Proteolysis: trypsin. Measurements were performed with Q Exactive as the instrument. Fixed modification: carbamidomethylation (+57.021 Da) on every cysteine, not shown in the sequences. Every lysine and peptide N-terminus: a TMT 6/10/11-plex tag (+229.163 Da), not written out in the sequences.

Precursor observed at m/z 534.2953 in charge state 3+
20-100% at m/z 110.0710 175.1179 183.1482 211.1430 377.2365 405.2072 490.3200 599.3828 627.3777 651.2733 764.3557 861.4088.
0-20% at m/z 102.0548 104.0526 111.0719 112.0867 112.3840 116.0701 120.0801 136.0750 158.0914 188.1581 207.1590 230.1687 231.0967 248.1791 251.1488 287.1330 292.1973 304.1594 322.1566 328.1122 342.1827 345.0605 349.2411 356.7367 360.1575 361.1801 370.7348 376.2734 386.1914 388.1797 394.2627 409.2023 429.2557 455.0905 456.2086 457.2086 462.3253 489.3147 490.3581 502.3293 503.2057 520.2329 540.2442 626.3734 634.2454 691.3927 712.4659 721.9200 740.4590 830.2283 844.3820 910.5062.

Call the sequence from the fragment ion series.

In neutral form, the 3+ precursor at m/z 534.2953 has a mass of 1599.864 Da.

y ions in order from the C-terminus, measured from water plus a proton (19.018):
y1 175.1179: +156.1001 = R
y2 304.1594: +129.0415 = E
y3 405.2072: +101.0478 = T
y4 520.2329: +115.0257 = D
y5 651.2733: +131.0404 = M
y6 764.3557: +113.0824 = L/I
y7 861.4088: +97.0531 = P
Spacing between the final y ion and MH+: 739.46 = a gap (residues unknown)

Beginning at a proton (1.007), read the b ions from the N-terminus:
b1 377.2365: +376.2292 = F with the terminal +229.16
b2 490.3200: +113.0835 = L/I
b3 627.3777: +137.0577 = H
b4 740.4590: +113.0813 = L/I

The matched peptide is FLHIPLMDTER, calculated mass 1599.865 Da. The mass differences alone cannot distinguish L from I.

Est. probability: 0.99
Marked peaks:
102.0548	imm(E)
104.0526	imm(M)
110.0710	imm(H)
112.0867	imm(R-NH3)
120.0801	imm(F)
158.0914	y1-NH3
175.1179	y1
183.1482	internal IP-CO
211.1430	internal IP
230.1687	cleaved tag
231.0967	internal TE
251.1488	internal LH
287.1330	y2-NH3
304.1594	y2
342.1827	internal PLM
349.2411	a1
360.1575	internal LMD
370.7348	b4²⁺
377.2365	b1
388.1797	y3-NH3
405.2072	y3
457.2086	internal PLMD
462.3253	a2
490.3200	b2
503.2057	y4-NH3
520.2329	y4
599.3828	a3
627.3777	b3
634.2454	y5-NH3
651.2733	y5
712.4659	a4
740.4590	b4
764.3557	y6
844.3820	y7-NH3
861.4088	y7